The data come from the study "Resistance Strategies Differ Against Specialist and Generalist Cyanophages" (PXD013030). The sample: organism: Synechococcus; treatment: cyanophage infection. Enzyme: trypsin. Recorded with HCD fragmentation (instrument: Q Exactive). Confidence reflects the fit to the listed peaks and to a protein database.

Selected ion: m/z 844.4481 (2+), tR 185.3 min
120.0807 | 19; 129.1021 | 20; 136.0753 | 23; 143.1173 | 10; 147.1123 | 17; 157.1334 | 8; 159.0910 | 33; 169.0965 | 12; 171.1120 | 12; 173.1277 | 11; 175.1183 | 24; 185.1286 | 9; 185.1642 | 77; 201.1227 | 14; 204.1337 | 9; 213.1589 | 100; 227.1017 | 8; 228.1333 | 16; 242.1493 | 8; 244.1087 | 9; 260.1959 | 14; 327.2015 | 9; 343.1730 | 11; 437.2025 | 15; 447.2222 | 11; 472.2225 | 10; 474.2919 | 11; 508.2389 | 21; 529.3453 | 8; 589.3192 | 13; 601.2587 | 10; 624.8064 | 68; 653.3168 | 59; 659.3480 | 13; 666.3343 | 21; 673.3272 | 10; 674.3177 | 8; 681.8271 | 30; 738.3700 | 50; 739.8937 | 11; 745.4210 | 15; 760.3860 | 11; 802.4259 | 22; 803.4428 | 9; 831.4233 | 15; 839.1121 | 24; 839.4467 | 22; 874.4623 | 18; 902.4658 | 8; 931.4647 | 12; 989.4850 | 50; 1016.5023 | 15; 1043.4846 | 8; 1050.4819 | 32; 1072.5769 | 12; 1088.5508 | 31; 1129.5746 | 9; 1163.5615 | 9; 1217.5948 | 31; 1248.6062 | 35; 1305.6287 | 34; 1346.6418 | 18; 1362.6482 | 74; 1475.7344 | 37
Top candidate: IVLGGPYE[Carbamidomethyl]NVDDVLK
How sure: 45%
Also possible: something unlisted (confidence 55%)
Peak assignments:
120.0807 | 19 unassigned; 129.1021 | 20 y1-H2O; 136.0753 | 23 imm. Y; 143.1173 | 10 internal LG-CO; 147.1123 | 17 y1; 157.1334 | 8 unassigned; 159.0910 | 33 unassigned; 169.0965 | 12 unassigned; 171.1120 | 12 internal LG; 173.1277 | 11 unassigned; 175.1183 | 24 unassigned; 185.1286 | 9 unassigned; 185.1642 | 77 a2; 201.1227 | 14 unassigned; 204.1337 | 9 unassigned; 213.1589 | 100 b2; 227.1017 | 8 unassigned; 228.1333 | 16 internal LGG; 242.1493 | 8 unassigned; 244.1087 | 9 unassigned; 260.1959 | 14 y2; 327.2015 | 9 internal VLGG; 343.1730 | 11 unassigned; 437.2025 | 15 unassigned; 447.2222 | 11 unassigned; 472.2225 | 10 unassigned; 474.2919 | 11 y4; 508.2389 | 21 unassigned; 529.3453 | 8 unassigned; 589.3192 | 13 y5; 601.2587 | 10 unassigned; 624.8064 | 68 y10²⁺; 653.3168 | 59 y11²⁺; 659.3480 | 13 unassigned; 666.3343 | 21 unassigned; 673.3272 | 10 unassigned; 674.3177 | 8 unassigned; 681.8271 | 30 y12²⁺; 738.3700 | 50 y13²⁺; 739.8937 | 11 unassigned; 745.4210 | 15 unassigned; 760.3860 | 11 unassigned; 802.4259 | 22 y7; 803.4428 | 9 unassigned; 831.4233 | 15 unassigned; 839.1121 | 24 unassigned; 839.4467 | 22 unassigned; 874.4623 | 18 unassigned; 902.4658 | 8 unassigned; 931.4647 | 12 unassigned; 989.4850 | 50 unassigned; 1016.5023 | 15 unassigned; 1043.4846 | 8 unassigned; 1050.4819 | 32 unassigned; 1072.5769 | 12 unassigned; 1088.5508 | 31 unassigned; 1129.5746 | 9 unassigned; 1163.5615 | 9 unassigned; 1217.5948 | 31 unassigned; 1248.6062 | 35 y10; 1305.6287 | 34 y11; 1346.6418 | 18 unassigned; 1362.6482 | 74 y12; 1475.7344 | 37 y13